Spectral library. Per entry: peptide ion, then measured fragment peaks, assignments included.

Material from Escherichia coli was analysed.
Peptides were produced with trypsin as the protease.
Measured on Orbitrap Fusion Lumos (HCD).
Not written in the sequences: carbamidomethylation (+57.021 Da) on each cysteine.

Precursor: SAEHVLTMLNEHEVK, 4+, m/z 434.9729
(157.10 m/z, 14)
(159.08 m/z, 28) b2
(178.29 m/z, 12)
(205.10 m/z, 19) internal-TM-CO
(217.14 m/z, 12)
(233.10 m/z, 12) internal-TM
(233.17 m/z, 12)
(246.18 m/z, 24) y2
(249.10 m/z, 22) internal-EH-H2O
(267.11 m/z, 35) internal-EH
(305.17 m/z, 44)
(338.15 m/z, 12) internal-AEH
(364.70 m/z, 14)
(366.18 m/z, 15) internal-EHV
(378.19 m/z, 13) y6++
(421.24 m/z, 38)
(425.18 m/z, 36) b4
(430.47 m/z, 32) parent-H2O++++
(430.72 m/z, 33) parent-NH3++++
(483.92 m/z, 22) y12+++
(492.26 m/z, 15)
(500.25 m/z, 35) y8++
(510.20 m/z, 12) internal-NEHE
(512.28 m/z, 22) y4
(520.93 m/z, 62)
(524.25 m/z, 37) b5
(526.94 m/z, 100) y13+++
(550.62 m/z, 69) y14+++
(550.78 m/z, 80) y9++
(607.32 m/z, 29) y10++
(637.33 m/z, 13) b6
(641.33 m/z, 18) y5
(656.85 m/z, 18) y11++
(738.38 m/z, 16) b7
(755.37 m/z, 60) y6
(756.39 m/z, 64)
(770.41 m/z, 15)
(868.46 m/z, 48) y7
(999.50 m/z, 13) y8
(1100.54 m/z, 11) y9
Certainty: firm